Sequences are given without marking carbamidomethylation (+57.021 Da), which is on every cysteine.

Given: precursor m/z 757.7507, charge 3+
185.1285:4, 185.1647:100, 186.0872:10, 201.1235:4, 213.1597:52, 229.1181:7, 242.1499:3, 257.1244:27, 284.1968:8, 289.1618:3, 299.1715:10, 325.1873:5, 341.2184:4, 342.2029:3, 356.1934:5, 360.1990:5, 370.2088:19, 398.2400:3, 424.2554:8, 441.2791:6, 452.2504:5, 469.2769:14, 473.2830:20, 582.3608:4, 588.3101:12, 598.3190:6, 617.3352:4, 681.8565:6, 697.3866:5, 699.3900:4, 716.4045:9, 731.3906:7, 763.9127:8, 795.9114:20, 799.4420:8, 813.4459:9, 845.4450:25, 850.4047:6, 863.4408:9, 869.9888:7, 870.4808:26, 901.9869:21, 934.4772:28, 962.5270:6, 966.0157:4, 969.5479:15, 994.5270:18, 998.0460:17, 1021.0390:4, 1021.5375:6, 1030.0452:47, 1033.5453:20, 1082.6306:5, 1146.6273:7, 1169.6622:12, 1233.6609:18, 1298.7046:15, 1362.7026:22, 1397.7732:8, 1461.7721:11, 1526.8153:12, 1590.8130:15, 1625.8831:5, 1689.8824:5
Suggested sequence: VIAGQLVEVESLVAM[Oxidation]KDLANR
Confidence: 0.99
PTMs: oxidation on M15
Error: -0.1 ppm
Matched intensity: 96%
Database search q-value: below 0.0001
From protein: NADH-ubiquinone oxidoreductase 78 kDa subunit, mitochondrial (CTHT_0005960, G0RYA1)
Organism: Chaetomium thermophilum
Precursor neutral mass: 2270.230 Da
Peak identities:
y2+ 289.1618
y3+ 360.1990
y4+ 473.2830
y5+ 588.3101
y6+ 716.4045
y7+ 863.4408
y8+ 934.4772
y9+ 1033.5453
y10+ 1146.6273
y11+ 1233.6609
y11++ 617.3352
y12+ 1362.7026
y12++ 681.8565
y13+ 1461.7721
y13++ 731.3906
y14+ 1590.8130
y14++ 795.9114
y15+ 1689.8824
y15++ 845.4450
y16++ 901.9869
y17++ 966.0157
y18++ 994.5270
y19++ 1030.0452
b2+ 213.1597
b3+ 284.1968
b4+ 341.2184
b5+ 469.2769
b6+ 582.3608
y7-CH4SO+ 799.4420
y8-CH4SO+ 870.4808
y9-CH4SO+ 969.5479
y10-CH4SO+ 1082.6306
y11-CH4SO+ 1169.6622
y12-CH4SO+ 1298.7046
y13-CH4SO+ 1397.7732
y13-CH4SO++ 699.3900
y14-CH4SO+ 1526.8153
y14-CH4SO++ 763.9127
y15-CH4SO+ 1625.8831
y15-CH4SO++ 813.4459
y16-CH4SO++ 869.9888
y18-CH4SO++ 962.5270
y19-CH4SO++ 998.0460
y19-H2O++ 1021.0390
b5-NH3+ 452.2504
a2+ 185.1647
a5+ 441.2791
internal IA 185.1285
internal GQ 186.0872
internal SL 201.1235
internal VE 229.1181
internal QL 242.1499
internal AGQ 257.1244
internal GQL 299.1715
internal LVE 342.2029
internal IAGQ 370.2088
internal GQLV 398.2400
y19-H2O++ isotope 1021.5375

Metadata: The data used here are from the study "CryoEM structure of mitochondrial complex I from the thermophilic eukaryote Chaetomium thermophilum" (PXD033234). Species sampled: Thermochaetoides thermophila. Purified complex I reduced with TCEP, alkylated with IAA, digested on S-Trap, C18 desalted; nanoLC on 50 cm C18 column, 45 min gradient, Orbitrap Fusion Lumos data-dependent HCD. The protease here was trypsin. The measurements used Orbitrap Fusion Lumos as the mass spectrometer and HCD for fragmentation.